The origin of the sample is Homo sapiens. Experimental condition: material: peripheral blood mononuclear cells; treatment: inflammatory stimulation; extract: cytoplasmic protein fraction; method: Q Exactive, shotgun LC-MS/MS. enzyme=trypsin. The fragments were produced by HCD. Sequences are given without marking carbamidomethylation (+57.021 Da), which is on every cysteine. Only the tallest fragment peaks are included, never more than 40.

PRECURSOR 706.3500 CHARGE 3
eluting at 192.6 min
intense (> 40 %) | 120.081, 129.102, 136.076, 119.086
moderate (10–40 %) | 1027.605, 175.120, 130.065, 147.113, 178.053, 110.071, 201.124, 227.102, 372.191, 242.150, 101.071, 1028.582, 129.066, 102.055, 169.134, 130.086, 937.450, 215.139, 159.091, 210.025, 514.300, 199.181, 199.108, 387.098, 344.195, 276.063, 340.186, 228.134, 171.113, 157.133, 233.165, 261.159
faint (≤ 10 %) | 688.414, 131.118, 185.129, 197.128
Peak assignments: 120.081 is immonium F; 129.102 is y1-18; 147.113 is y1; 372.191 is b3; 101.071 is immonium Q; 102.055 is immonium E; 130.086 is y1-17; 159.091 is immonium W; 514.300 is y8^2+; 344.195 is a3; 340.186 is internal PEL; 688.414 is y5
Best match: (-17.03)-QFILQCDSDPELVQWKK 0.90
PTMs: cyclisation to pyroglutamate on the N-terminus
Molecular formula: C96H145N23O29S
Precursor mass error: -0.8 ppm
Share of listed intensity explained: 40%
Cleavages seen: 4 of 16
Protein: Beta-adrenergic receptor kinase 1 (GRK2, P25098)
Position in protein: 629-645
Precursor neutral mass: 2116.028 Da
Residues the ladder does not order: Q1-I3, L4-D9, P10-L12, V13-K16